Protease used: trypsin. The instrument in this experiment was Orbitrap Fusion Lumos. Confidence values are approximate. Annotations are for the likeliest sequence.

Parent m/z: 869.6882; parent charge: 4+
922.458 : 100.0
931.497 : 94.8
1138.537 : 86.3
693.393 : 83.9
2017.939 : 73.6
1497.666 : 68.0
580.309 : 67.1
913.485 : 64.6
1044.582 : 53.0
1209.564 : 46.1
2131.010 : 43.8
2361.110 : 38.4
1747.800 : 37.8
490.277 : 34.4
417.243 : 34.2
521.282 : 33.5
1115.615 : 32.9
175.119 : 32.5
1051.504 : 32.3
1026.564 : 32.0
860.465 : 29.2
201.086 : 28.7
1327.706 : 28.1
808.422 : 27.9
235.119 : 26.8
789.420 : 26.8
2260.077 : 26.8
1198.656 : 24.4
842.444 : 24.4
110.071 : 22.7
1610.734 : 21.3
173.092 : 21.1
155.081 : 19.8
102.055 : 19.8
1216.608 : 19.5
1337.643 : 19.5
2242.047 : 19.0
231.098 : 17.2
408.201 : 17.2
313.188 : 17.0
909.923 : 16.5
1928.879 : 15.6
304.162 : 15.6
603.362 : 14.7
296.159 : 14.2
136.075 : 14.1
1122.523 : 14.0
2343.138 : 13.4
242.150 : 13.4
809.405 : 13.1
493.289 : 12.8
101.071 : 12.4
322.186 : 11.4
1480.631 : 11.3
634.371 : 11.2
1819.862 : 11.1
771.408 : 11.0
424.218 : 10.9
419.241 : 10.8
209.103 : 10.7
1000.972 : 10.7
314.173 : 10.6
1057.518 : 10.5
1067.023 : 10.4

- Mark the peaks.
  101.07  immonium Q
102.06  a1
110.07  immonium H
136.08  immonium Y
173.09  a2
175.12  y1
201.09  b2
209.10  internal AH
231.10  internal TE
235.12  internal PH
242.15  internal LQ
296.16  b3-H2O
304.16  y2
313.19  internal ALQ
314.17  b3
322.19  internal HLA
408.20  internal AQAH
417.24  y3
419.24  internal PHLA
424.22  b4-H2O
490.28  internal PHLAA
580.31  y4
603.36  internal PHLAAI
693.39  y5
771.41  b7-H2O
789.42  b7
808.42  y6
842.44  b8-H2O
860.47  b8
909.92  y15^2+
913.49  b9-H2O
922.46  y7
931.50  b9
1000.97  y17-NH3^2+
1026.56  b10-H2O
1044.58  b10
1051.50  y8
1057.52  y18-NH3^2+
1115.62  b11
1138.54  y9
1198.66  b12-H2O
1209.56  y10
1327.71  b13-H2O
1337.64  y11
1480.63  y12-NH3
1497.67  y12
1610.73  y13
1747.80  y14
1928.88  y16-H2O
2017.94  y17
2131.01  y18
2242.05  y19-H2O
2260.08  y19
2343.14  y20-H2O
2361.11  y20

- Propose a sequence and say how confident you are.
  EALQPHLAAIATELAQAHIC[+57.0215]QASENDLYLER (prob. 99%)

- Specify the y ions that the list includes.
  y1, y2, y3, y4, y5, y6, y7, y8, y9, y10, y11, y12, y13, y14, y15, y17, y18, y19 and y20.

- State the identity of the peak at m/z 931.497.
  You are looking at b9 at m/z 931.497, which corresponds to the first 9 residues (EALQPHLAA), charge 1+.

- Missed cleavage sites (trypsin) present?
  It has none.

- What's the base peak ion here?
  The peak at m/z 922.458 comes from y7, that is, the last 7 residues (NDLYLER), charge 1+.